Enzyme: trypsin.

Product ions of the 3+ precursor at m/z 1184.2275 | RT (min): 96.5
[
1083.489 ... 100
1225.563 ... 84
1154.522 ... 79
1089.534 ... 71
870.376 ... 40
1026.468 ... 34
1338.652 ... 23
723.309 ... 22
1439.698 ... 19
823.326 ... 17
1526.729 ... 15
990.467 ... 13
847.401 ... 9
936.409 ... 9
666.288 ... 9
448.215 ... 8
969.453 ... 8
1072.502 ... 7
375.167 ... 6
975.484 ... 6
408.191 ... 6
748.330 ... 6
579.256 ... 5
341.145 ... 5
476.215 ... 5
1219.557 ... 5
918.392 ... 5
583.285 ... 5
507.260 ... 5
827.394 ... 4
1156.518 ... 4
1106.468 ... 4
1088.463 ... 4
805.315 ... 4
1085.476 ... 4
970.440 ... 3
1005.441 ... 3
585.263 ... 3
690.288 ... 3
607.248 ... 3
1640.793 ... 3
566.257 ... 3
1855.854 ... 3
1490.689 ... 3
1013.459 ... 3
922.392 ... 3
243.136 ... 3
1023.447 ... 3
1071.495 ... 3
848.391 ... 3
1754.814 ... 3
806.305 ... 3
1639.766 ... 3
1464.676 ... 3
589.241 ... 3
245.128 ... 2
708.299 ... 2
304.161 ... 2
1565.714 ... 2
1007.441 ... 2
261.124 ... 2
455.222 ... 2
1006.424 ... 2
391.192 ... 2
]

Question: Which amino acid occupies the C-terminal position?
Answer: It is arginine (R).

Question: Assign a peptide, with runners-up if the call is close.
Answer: NKPDQPFYVPYNTMTDLSTLAAGGVFGSMGSER
Confidence in the match: 99%

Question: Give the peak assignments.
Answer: 245.128 = internal-PF, 261.124 = internal-PY, 304.161 = y2, 341.145 = internal-PDQ, 375.167 = internal-PYN, 391.192 = y3, 408.191 = internal-PFY, 448.215 = y4, 455.222 = b4, 476.215 = y9-H2O^2, 507.260 = internal-PFYV, 566.257 = b5-NH3, 579.256 = y5, 583.285 = b5, 585.263 = internal-PDQPF, 666.288 = y6, 708.299 = internal-PYNTMT, 723.309 = y7, 748.330 = internal-PDQPFY, 848.391 = b14^2, 870.376 = y8, 969.453 = y9, 990.467 = b8, 1026.468 = y10, 1072.502 = b9-NH3, 1083.489 = y11, 1089.534 = b9, 1154.522 = y12, 1225.563 = y13, 1338.652 = y14, 1439.698 = y15, 1526.729 = y16

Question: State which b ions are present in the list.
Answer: b4, b5, b8, b9 and b14.

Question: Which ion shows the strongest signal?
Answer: The peak at m/z 1083.489 comes from y11, that is, the last 11 residues (GGVFGSMGSER), charge 1+.

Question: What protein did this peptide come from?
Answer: Carboxypeptidase (SMACR_06613, A0A8S8ZLP6), residues 461 to 493.

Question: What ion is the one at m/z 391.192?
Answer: m/z 391.192 is assigned as y3, that is, the last 3 residues (SER), charge 1+.